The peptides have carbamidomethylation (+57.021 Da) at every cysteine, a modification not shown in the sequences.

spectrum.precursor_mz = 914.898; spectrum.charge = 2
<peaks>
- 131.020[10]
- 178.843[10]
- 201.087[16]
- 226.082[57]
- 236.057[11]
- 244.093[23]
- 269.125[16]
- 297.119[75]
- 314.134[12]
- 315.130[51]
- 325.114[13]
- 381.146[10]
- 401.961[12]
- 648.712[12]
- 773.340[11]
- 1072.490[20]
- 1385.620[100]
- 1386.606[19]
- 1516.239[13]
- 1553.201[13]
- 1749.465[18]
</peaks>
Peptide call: ENAEPTDSAEATEAEEK[Label:13C(6)15N(2)] 90%
Mods: a heavy SILAC label on K17
Formula: C66[13C]6H113N17[15N]2O36
Calculated mass: 1827.7738 Da
Matched intensity: 68%
Bond coverage: 4 of 16
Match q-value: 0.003
Marked peaks: 1385.62 y13, 297.12 b3-H2O, 226.08 b2-H2O, 315.13 b3, 244.09 b2, 1072.49 y10, 201.09 AE internal, 314.13 PTD internal

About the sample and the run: Proteolysis was carried out with trypsin. These are HCD spectra acquired on Q Exactive Plus.